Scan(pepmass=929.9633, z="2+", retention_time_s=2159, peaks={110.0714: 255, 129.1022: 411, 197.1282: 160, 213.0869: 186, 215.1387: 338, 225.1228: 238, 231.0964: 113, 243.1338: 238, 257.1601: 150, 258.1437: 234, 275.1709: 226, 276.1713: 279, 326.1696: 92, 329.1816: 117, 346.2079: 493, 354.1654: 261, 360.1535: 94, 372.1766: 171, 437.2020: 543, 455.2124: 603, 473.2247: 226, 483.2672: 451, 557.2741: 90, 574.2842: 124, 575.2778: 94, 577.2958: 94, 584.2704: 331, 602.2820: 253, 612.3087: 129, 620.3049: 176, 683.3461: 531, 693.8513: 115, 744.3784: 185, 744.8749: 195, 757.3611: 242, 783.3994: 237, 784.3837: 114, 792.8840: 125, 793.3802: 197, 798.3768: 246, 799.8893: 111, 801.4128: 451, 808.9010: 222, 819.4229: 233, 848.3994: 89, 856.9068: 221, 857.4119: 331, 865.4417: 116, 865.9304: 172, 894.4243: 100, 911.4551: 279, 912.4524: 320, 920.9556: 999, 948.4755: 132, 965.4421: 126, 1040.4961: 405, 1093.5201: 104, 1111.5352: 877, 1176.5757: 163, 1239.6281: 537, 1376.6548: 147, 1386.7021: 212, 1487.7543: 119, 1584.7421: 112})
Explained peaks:
275.1709,y2 +QK
346.2079,y3 +A
483.2672,y4 +H
612.3087,y5 +E
683.3461,y6 +A
798.3768,y7 +D
911.4551,y8 +L
1040.4961,y9 +E
1111.5352,y10 +A
1239.6281,y11 +K
1386.7021,y12 +F
693.8513,y12 2+
1487.7543,y13 +T
744.3784,y13 2+
808.9010,y14 2+ +E
865.4417,y15 2+ +L
243.1338,b2 +EL
372.1766,b3 +E
473.2247,b4 +T
819.4229,b7 +FKA
948.4755,b8 +E
1176.5757,b10 +LD
1376.6548,b12 +AE
757.3611,b13 2+ +H
1584.7421,b14 +A
792.8840,b14 2+
856.9068,b15 2+ +Q
129.1022,y1-H2O
257.1601,y2-H2O
258.1437,y2-NH3
329.1816,y3-NH3
894.4243,y8-NH3
1093.5201,y10-H2O
799.8893,y14-H2O 2+
225.1228,b2-H2O
354.1654,b3-H2O
455.2124,b4-H2O
602.2820,b5-H2O
801.4128,b7-H2O
848.3994,b15-NH3 2+
215.1387,a2
920.9556,precursor-H2O 2+
213.0869,ET-H2O internal
231.0964,ET internal
276.1713,FK internal
110.0714,H immonium
744.8749,y13 2+ isotope
793.3802,b14 2+ isotope
857.4119,b15 2+ isotope
912.4524,y8 isotope
Peptide candidates: {"ELETFKAELDAEHAQK": "high, 99%"}
Mods: none
Monoisotopic mass: 1857.9109 Da
Intensity explained: 85%
Source protein: Dysbindin (DTNBP1, Q96EV8)
Observed mass: 1857.912 Da
Order taken from the database: none

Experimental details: Source organism: Homo sapiens. Protein cleavage by trypsin. The technique used to fragment the peptides was HCD.